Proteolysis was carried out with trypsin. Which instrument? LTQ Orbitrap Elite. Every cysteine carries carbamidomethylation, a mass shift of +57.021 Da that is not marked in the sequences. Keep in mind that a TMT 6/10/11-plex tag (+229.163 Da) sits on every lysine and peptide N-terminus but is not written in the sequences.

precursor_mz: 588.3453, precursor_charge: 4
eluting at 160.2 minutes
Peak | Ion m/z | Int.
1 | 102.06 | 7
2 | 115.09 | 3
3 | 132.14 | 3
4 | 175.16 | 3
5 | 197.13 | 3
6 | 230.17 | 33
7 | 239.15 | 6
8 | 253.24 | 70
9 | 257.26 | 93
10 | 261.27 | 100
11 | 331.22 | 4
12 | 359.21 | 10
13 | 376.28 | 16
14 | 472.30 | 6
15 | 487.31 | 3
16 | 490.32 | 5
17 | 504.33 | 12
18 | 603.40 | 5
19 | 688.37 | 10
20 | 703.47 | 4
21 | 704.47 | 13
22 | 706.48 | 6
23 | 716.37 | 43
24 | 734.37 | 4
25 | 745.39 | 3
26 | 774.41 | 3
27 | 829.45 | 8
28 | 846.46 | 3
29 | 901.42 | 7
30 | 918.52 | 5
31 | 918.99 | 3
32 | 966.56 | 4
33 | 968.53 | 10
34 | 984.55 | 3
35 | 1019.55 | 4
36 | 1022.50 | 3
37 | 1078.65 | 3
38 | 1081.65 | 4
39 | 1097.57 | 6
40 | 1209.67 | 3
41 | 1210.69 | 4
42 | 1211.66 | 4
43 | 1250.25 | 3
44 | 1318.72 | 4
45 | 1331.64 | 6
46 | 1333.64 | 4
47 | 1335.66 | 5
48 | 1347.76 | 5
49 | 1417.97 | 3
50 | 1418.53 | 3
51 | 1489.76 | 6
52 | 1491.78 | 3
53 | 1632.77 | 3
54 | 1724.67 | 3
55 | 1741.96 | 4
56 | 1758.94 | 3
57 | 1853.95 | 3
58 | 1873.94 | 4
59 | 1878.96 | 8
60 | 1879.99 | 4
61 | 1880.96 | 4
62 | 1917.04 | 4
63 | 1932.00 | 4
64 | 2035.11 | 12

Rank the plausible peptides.
ELDELRELFDKQK
Estimated probability: 0.99
Close rivals: none

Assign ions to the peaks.
102.06,imm. E
230.17,intact tag
331.22,a_1
359.21,b_1
376.28,y_1
472.30,b_2
487.31,y_2-17
504.33,y_2
688.37,a_4
716.37,b_4
745.39,b_10^2+
829.45,b_5
968.53,b_6-17
1097.57,b_7-17
1209.67,b_8-18
1210.69,b_8-18 13C
1489.76,b_10

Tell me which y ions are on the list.
y1 and y2.

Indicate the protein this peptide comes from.
Myosin heavy chain (MGAL_10B062845, A0A8B6EPW8), residues 1016 to 1028.

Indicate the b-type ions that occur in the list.
b1, b2, b4, b5 and b10.